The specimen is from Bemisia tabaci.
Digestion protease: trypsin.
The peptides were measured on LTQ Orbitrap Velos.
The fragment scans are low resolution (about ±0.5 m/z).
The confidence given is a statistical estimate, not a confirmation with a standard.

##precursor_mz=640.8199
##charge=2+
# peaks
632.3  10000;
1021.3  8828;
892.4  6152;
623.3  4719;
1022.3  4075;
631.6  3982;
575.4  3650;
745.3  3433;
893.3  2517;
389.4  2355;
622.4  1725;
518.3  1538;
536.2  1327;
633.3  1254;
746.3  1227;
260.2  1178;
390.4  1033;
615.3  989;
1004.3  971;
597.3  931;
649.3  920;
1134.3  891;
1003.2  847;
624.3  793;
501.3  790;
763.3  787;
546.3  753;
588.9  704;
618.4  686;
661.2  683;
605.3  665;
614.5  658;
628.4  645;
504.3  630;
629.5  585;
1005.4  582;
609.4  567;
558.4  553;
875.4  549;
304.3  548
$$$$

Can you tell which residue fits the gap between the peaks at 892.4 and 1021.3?
The match is glutamate (E): gap 128.9, residue mass 129.0.

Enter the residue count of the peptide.
Its length is 10 residues.

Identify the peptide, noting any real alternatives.
MKEFINQNEK
Match probability: 99%

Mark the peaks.
260.2 = b(2) | 389.4 = b(3) | 501.3 = y(4)-NH3 | 518.3 = y(4) or b(4)-H2O | 536.2 = b(4) | 575.4 = y(9)^2 | 614.5 = y(5)-H2O | 615.3 = y(5)-NH3 | 631.6 = p-H2O^2 | 632.3 = y(5) | 633.3 = y(5) iso1 | 649.3 = b(5) | 745.3 = y(6) | 763.3 = b(6) | 875.4 = y(7)-NH3 | 892.4 = y(7) | 893.3 = y(7) iso1 | 1004.3 = y(8)-NH3 | 1021.3 = y(8) | 1022.3 = y(8) iso1 | 1134.3 = b(9)

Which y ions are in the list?
y5, y6, y7, y8 and y9.

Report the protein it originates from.
Hsp90 co-chaperone Cdc37 (BEMITA_LOCUS9101, A0A9P0F5X9), residues 146 to 155.

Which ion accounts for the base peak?
m/z 632.3 is labelled y(5), which refers to the last 5 residues (NQNEK), charge 1+.